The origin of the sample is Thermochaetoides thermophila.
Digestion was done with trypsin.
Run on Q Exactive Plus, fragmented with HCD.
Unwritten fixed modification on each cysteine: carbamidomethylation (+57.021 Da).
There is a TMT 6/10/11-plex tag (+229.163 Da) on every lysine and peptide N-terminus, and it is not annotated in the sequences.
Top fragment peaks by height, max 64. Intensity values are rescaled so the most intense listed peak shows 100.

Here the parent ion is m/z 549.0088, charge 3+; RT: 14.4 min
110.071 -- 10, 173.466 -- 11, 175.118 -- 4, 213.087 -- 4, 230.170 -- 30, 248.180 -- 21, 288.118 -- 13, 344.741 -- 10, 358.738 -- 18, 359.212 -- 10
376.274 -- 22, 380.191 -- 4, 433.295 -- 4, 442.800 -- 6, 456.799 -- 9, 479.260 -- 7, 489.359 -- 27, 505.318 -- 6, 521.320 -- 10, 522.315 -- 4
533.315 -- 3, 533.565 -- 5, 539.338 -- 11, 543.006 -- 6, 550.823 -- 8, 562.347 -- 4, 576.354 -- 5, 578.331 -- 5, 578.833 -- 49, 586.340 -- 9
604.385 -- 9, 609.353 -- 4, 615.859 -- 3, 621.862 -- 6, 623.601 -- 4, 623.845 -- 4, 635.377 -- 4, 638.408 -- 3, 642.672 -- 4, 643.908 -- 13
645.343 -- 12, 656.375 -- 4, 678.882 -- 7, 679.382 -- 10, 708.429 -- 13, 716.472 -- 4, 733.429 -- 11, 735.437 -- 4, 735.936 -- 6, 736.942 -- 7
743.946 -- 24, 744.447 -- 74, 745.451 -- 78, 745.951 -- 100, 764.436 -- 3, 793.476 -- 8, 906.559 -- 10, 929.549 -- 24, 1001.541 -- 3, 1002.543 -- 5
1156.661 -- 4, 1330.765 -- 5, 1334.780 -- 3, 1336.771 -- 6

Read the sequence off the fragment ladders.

The 3+ precursor ion, m/z 549.0088, has neutral mass 1644.005 Da.

y series, read from the C-terminus, starting from water plus a proton (19.018):
y1 376.274: +357.256 = K(+229.16)
y2 489.359: +113.085 = L/I
y3 604.385: +115.026 = D
y4 733.429: +129.044 = E
y6 929.549: +196.120 = a gap that fits P + V (order open)
Difference between MH+ and the last y ion: 715.46 = a gap that fits E + K(+229.16), after taking off the terminal +229.16 (order open)

From a start of one proton (1.007), the b ions read from the N-terminal end:
b1 359.212: +358.205 = E with the terminal +229.16
b2 716.472: +357.260 = K(+229.16)
b ion 1156.661: +440.189 = an unresolved gap
Final b -> MH+ less water: 470.34 = a gap that fits K(+229.16) + L/I (order open)

So far the sequence reads EK{196.120}EDLK, with masses in place of the unread parts. L stands for leucine or isoleucine, which have the same mass.

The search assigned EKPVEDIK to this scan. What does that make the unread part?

196.120: PV, 196.121 by calculation
Its calculated mass is 1644.007 Da, and the precursor gives 1644.005.

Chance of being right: 0.99
Interpreted peaks: 376.274 -> y1 +K; 489.359 -> y2 +I; 604.385 -> y3 +D; 733.429 -> y4 +E; 929.549 -> y6 +PV; 643.908 -> y7²⁺ +K; 359.212 -> b1 +E; 716.472 -> b2 +K; 358.738 -> b2²⁺; 456.799 -> b4²⁺ +PV; 521.320 -> b5²⁺ +E; 1156.661 -> b6 +D; 578.833 -> b6²⁺; 635.377 -> b7²⁺ +I; 543.006 -> precursor-H2O³⁺; 230.170 -> tag ion